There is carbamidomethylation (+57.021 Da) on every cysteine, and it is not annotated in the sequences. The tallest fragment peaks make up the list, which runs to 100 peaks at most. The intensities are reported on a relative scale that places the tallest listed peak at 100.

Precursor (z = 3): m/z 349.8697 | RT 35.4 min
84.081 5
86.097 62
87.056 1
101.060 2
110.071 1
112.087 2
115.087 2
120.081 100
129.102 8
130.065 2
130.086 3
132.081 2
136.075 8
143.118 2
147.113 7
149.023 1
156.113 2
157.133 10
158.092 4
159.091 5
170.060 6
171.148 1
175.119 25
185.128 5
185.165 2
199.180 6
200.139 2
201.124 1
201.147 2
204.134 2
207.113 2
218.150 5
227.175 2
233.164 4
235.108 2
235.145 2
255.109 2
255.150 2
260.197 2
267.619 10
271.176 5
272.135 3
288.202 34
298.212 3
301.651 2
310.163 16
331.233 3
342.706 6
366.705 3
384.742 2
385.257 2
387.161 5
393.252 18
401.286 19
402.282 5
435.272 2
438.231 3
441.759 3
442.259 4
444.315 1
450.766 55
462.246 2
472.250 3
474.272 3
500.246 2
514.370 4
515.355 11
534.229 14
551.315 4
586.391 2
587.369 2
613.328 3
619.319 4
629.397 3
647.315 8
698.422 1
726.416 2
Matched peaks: 175.12 y1 +R, 288.20 y2 +I, 401.29 y3 +L, 201.15 y3++, 514.37 y4 +I, 629.40 y5 +D, 534.23 b5, 267.62 b5++, 647.32 b6 +I, 158.09 y1-NH3, 271.18 y2-NH3, 619.32 a6, 86.10 immonium L/I, 110.07 immonium H, 112.09 immonium R-NH3
Peptide call: SPHPDILIR, 99%
Modified residues: none; Chemical formula: C47H78N14O13; Calculated monoisotopic mass: 1046.5873 Da; Precursor error: -0.0 ppm; Share of listed intensity explained: 35%; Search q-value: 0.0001; From protein: Dehydrodolichyl diphosphate synthase complex subunit DHDDS (DHDDS, Q86SQ9); Species: Homo sapiens; Measured neutral mass: 1046.587 Da; Residues whose order the peaks leave open: S1-P4

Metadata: The protease used was trypsin.